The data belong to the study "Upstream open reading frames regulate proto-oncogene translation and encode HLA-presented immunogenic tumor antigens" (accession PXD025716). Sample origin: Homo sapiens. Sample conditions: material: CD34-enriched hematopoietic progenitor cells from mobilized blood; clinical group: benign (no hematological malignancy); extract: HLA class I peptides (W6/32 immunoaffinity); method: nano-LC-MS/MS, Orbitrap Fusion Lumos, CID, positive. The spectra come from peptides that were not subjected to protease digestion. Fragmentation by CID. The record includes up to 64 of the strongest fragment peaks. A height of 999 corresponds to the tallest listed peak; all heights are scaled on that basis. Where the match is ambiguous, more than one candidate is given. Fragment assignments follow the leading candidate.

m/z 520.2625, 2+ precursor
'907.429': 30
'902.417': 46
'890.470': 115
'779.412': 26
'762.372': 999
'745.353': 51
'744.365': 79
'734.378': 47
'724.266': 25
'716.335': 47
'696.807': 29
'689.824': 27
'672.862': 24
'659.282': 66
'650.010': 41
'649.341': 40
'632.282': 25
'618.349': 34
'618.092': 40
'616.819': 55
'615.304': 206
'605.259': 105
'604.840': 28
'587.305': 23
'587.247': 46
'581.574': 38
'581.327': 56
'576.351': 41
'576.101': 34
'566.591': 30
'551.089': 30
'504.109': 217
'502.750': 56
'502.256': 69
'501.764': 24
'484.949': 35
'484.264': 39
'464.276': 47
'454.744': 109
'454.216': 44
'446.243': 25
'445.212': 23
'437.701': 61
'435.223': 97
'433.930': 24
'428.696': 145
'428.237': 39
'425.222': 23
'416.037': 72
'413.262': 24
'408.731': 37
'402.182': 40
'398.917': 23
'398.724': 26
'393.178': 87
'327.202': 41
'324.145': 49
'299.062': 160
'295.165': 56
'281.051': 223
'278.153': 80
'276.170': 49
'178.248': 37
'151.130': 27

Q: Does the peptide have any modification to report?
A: No.

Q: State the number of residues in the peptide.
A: Length: 9 residues.

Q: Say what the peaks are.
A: y2 = 278.153; y3 = 425.222; b5 = 484.264; a6 = 587.305; b6 = 615.304; a7 = 734.378; b7-H2O = 744.365; b7-NH3 = 745.353; b7 = 762.372; b8 = 890.470

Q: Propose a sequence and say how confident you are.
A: ARAANMFKM
Match confidence: 98%
Further peaks fit a co-eluting peptide: HWGSHPTAF (2+, m/z 520.24): b2 = 324.145; y4 = 435.223; b5 = 605.259; y7 = 716.335; y8 = 902.417